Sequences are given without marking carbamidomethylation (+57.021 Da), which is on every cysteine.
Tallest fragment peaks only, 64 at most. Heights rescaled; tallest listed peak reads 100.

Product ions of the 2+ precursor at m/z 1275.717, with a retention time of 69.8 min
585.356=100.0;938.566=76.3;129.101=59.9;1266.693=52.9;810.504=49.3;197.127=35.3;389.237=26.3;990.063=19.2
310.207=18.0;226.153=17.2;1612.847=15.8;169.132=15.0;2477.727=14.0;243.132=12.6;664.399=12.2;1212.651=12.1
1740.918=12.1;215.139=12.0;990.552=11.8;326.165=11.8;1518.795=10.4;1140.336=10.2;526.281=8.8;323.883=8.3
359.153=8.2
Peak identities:
129.101 → y1-H2O
169.132 → int(PV-CO)
197.127 → int(PV)
215.139 → a2
226.153 → int(PK)
243.132 → b2
326.165 → b3-H2O
389.237 → y3
526.281 → b5-H2O
585.356 → y5
664.399 → int(PKPVLE)
810.504 → y7
938.566 → y9
1740.918 → b17
Leading candidate: ELTSLGLKEAKDLVDGAPKPVLEK, 0.60
Observed mass: 2549.419 Da

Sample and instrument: The sample was sourced from Streptomyces coelicolor A3(2). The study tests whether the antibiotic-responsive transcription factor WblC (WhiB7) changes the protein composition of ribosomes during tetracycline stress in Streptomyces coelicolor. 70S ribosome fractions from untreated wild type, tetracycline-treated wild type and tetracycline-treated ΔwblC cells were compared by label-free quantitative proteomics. Experimental condition: strain: A3(2); material: 70S ribosome fraction; genotype: wblC deletion mutant; treatment: tetracycline; dose: 0.25 µg/ml; time: 2 h. Protein cleavage by trypsin. Acquisition: HCD on Q Exactive.